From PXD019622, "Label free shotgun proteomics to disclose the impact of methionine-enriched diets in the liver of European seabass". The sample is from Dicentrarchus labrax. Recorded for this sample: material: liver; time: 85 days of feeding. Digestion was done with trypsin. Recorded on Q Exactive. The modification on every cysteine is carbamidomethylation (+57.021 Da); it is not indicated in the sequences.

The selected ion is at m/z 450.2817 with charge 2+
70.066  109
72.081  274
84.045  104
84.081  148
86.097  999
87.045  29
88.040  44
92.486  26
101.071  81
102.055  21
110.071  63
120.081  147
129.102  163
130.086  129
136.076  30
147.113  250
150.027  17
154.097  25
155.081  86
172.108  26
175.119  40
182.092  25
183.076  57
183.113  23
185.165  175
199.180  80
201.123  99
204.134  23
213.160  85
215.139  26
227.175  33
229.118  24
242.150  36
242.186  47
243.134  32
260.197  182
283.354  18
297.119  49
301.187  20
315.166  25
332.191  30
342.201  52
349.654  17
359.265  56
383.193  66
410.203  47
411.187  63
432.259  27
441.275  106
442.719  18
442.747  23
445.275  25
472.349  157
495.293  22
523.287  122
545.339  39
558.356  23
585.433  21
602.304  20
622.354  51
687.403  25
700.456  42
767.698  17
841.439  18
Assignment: VLEILQGK
Assignment confidence: 90%
Calculated monoisotopic mass: 898.5488 Da; Matched intensity: 59%; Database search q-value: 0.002; Observed mass: 898.549 Da
Ions assigned: 72.081 is immonium V | 84.045 is immonium E-H2O | 84.081 is immonium K-NH3 | 86.097 is immonium L/I | 101.071 is immonium Q | 102.055 is immonium E | 129.102 is y1-H2O | 130.086 is y1-NH3 | 147.113 is y1 | 185.165 is a2 | 199.180 is int. IL-CO | 204.134 is y2 | 213.160 is b2 | 215.139 is int. LE-CO | 227.175 is int. IL | 242.150 is int. LQ | 243.134 is int. LE | 315.166 is y3-NH3 | 332.191 is y3 | 342.201 is b3 | 441.275 is prec-H2O^2 | 445.275 is y4 | 558.356 is y5 | 687.403 is y6
Probable second peptide in the scan: QADILVLK, charge 2, m/z 450.28; its peaks: 260.197 is y2 | 359.265 is y3 | 472.349 is y4 | 585.433 is y5 | 700.456 is y6